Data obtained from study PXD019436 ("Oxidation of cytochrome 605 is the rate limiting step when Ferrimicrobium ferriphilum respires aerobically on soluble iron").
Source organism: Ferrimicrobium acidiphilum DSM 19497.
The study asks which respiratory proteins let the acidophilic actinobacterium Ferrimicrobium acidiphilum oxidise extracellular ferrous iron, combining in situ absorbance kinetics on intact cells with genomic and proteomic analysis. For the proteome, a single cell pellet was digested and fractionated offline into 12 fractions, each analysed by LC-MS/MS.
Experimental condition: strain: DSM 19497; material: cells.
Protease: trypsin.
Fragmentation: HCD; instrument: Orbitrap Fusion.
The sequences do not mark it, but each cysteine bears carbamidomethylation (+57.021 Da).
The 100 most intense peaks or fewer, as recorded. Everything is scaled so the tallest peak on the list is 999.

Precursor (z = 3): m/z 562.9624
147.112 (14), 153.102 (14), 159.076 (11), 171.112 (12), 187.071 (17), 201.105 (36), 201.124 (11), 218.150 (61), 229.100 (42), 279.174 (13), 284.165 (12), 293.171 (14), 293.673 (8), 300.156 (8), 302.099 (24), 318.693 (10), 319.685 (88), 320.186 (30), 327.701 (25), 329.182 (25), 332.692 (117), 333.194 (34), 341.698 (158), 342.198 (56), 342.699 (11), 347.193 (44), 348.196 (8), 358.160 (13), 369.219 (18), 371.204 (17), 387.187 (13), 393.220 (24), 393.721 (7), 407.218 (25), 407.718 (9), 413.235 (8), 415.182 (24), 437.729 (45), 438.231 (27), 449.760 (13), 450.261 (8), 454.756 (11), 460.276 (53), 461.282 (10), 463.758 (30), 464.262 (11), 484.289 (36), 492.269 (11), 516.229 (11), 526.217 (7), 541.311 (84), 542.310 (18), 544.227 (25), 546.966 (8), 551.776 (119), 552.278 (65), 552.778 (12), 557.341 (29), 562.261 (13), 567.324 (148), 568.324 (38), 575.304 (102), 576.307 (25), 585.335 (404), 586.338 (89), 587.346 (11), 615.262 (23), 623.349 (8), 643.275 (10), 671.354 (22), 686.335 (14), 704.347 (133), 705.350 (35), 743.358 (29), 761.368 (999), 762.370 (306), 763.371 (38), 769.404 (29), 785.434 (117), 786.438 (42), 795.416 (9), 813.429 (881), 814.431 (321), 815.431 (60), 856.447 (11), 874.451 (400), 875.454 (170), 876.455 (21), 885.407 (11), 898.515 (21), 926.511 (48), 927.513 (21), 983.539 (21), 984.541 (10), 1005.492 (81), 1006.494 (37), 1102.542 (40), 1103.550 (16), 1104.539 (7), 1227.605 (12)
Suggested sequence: VRDLTPMIGQ[+0.9840]DIEAK (very high, 99%)
Modified residues: deamidation on Q10 | Elemental formula: C72H123N19O25S | Monoisotopic mass: 1685.8658 Da | Precursor error: -0.3 ppm | Explained intensity: 92% | Protein's organism: Ferrimicrobium acidiphilum | Residues whose order the peaks leave open: V1-D3
Interpreted peaks:
761.368	y7
813.429	b7
585.335	b5
874.451	y8
814.431	b7 M+1
762.370	y7 M+1
875.454	y8 M+1
341.698	b6²⁺
567.324	b5-H2O
704.347	y6
551.776	y10²⁺
332.692	b6-H2O²⁺
785.434	a7
575.304	y5
586.338	b5 M+1
1005.492	y9
552.278	y10²⁺ M+1
218.150	y2
815.431	b7 M+2
342.198	b6²⁺ M+1
460.276	y4
926.511	b8
437.729	y8²⁺
347.193	y3
229.100	int PM
786.438	a7 M+1
1102.542	y10
568.324	b5-H2O M+1
763.371	y7 M+2
1006.494	y9 M+1
484.289	b4
201.105	int PM-CO
705.350	y6 M+1
333.194	b6-H2O²⁺ M+1
463.758	b8²⁺
557.341	a5
743.358	y7-H2O
438.231	y8²⁺ M+1
329.182	y3-H2O
407.218	b7²⁺
576.307	y5 M+1
415.182	int IGQ[+0.9840]D
302.099	int GQ[+0.9840]D
983.539	b9
927.513	b8 M+1
876.455	y8 M+2
898.515	a8
371.204	b3
187.071	int GQ[+0.9840]
1103.550	y10 M+1
147.112	y1
293.171	b5²⁺
686.335	y6-H2O
358.160	int Q[+0.9840]DI
284.165	b5-H2O²⁺
1227.605	b11
171.112	int IG
552.778	y10²⁺ M+2
492.269	b9²⁺
454.756	b8-H2O²⁺
342.699	b6²⁺ M+2
856.447	y8-H2O
201.124	y2-NH3
464.262	b8²⁺ M+1
159.076	int GQ[+0.9840]-CO
587.346	b5 M+2
643.275	int PMIGQ[+0.9840]D
984.541	b9 M+1
461.282	y4 M+1
795.416	b7-H2O
407.718	b7²⁺ M+1
348.196	y3 M+1
293.673	b5²⁺ M+1
300.156	int IGQ[+0.9840]